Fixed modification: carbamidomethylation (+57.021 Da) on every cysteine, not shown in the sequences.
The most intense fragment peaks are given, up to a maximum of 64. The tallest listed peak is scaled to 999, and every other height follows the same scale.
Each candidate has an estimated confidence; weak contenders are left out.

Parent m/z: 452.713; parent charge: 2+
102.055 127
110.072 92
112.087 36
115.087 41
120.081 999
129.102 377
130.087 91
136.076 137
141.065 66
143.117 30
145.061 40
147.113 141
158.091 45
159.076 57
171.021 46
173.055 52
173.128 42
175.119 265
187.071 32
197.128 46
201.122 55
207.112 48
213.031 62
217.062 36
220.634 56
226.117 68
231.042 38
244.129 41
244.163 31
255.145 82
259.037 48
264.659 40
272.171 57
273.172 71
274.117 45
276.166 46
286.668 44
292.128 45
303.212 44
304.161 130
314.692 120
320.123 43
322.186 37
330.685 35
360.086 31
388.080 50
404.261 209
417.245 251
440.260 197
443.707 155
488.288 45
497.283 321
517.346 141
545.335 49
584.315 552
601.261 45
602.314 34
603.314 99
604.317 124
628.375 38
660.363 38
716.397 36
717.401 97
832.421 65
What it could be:
#1 KDPMEER [0.25]
#2 none of these [0.75]
Identified fragments:
102.055 127 immonium E
110.072 92 n/a
112.087 36 immonium R-NH3
115.087 41 n/a
120.081 999 n/a
129.102 377 n/a
130.087 91 n/a
136.076 137 n/a
141.065 66 n/a
143.117 30 n/a
145.061 40 n/a
147.113 141 n/a
158.091 45 y_1-NH3
159.076 57 n/a
171.021 46 n/a
173.055 52 n/a
173.128 42 n/a
175.119 265 y_1
187.071 32 n/a
197.128 46 n/a
201.122 55 n/a
207.112 48 n/a
213.031 62 n/a
217.062 36 n/a
220.634 56 n/a
226.117 68 b_2-H2O
231.042 38 n/a
244.129 41 b_2
244.163 31 n/a
255.145 82 n/a
259.037 48 n/a
264.659 40 n/a
272.171 57 n/a
273.172 71 n/a
274.117 45 y_4-NH3(2+)
276.166 46 n/a
286.668 44 n/a
292.128 45 b_5-H2O(2+)
303.212 44 n/a
304.161 130 y_2
314.692 120 n/a
320.123 43 n/a
322.186 37 n/a
330.685 35 n/a
360.086 31 n/a
388.080 50 n/a
404.261 209 n/a
417.245 251 n/a
440.260 197 n/a
443.707 155 p-H2O(2+)
488.288 45 n/a
497.283 321 n/a
517.346 141 n/a
545.335 49 n/a
584.315 552 n/a
601.261 45 b_5
602.314 34 n/a
603.314 99 n/a
604.317 124 n/a
628.375 38 n/a
660.363 38 n/a
716.397 36 n/a
717.401 97 n/a
832.421 65 n/a

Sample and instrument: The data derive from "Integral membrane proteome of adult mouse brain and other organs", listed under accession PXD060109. Taxon: Mus musculus. Conditions of this sample: genotype: wild type; material: spleen; extract: integral membrane fraction (carbonate-extracted); time: adult. Digestion enzyme: trypsin.